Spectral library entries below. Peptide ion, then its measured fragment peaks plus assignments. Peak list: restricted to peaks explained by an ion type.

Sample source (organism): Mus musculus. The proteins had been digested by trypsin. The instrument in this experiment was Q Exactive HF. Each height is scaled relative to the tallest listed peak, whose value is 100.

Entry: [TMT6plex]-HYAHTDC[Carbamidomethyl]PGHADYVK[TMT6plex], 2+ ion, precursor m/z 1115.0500
110.072 23 immonium H
181.108 2 int(AH-CO)
195.088 2 int(GH)
209.104 7 int(AH)
230.170 100 cleaved tag
292.141 3 int(PGH)
339.235 24 a1
354.138 2 int(HTD)
363.180 2 int(PGHA)
367.229 66 b1
372.166 6 int(YAH)
376.276 51 y1
381.153 1 int(GHAD)
475.345 16 y2
478.206 10 int(PGHAD)
502.295 12 a2
514.172 2 int(HTDC[Carbamidomethyl])
530.293 51 b2
573.336 7 a3
601.331 43 b3
634.787 2 b9++
638.408 48 y3
641.264 2 int(PGHADY)
710.394 18 a4
738.391 19 b4
753.436 17 y4
796.348 3 b12++
796.852 6 b12++ M+1
821.427 3 b5-H2O
824.475 18 y5
839.441 3 b5
931.945 2 y14++
936.453 3 b6-H2O
954.464 29 b6
961.532 12 y6
1018.551 8 y7
1268.560 2 b9
1269.559 2 b9 M+1
1275.636 10 y9
1390.670 2 y10
1405.624 2 b10
1491.710 3 y11
1628.763 2 y12
Chance of being right: 99%

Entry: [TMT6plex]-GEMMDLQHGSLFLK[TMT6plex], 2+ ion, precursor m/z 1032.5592
101.072 2 immonium Q
110.072 21 immonium H
120.081 3 immonium F
167.093 5 int(HG-CO)
195.088 5 int(HG)
201.124 2 int(SL)
230.170 65 cleaved tag
240.134 2 int(GSL-H2O)
258.145 2 int(GSL)
259.197 3 a1
264.110 2 int(HGS-H2O)
282.120 4 int(HGS)
287.192 7 b1
376.276 43 y1
378.115 2 int(MMD)
379.210 2 int(LQH)
388.240 14 a2
395.204 3 int(HGSL)
416.235 32 b2
489.360 23 y2
519.280 10 a3
547.276 22 b3
586.277 4 b8++
614.787 6 b9++
636.429 21 y3
649.299 6 b10-H2O++
650.323 6 a4
658.303 7 b10++
678.316 13 b4
705.841 3 b11-H2O++
714.846 2 b11++
749.513 8 y4
775.331 2 b5-H2O
793.344 100 b5
836.545 9 y5
878.432 5 a6
893.567 26 y6
906.428 23 b6
1006.491 10 a7
1012.614 1 y7-H2O
1016.480 2 b7-H2O
1030.627 16 y7
1034.487 34 b7
1140.676 2 y8-H2O
1141.663 4 y8-NH3
1143.553 4 a8
1158.689 2 y8
1171.546 6 b8
1228.566 5 b9
1271.770 4 y9
1287.601 3 a10
1297.590 3 b10-H2O
1315.599 5 b10
1386.806 2 y10
1400.695 2 a11
1428.689 2 b11
1575.754 2 b12
Chance of being right: 99%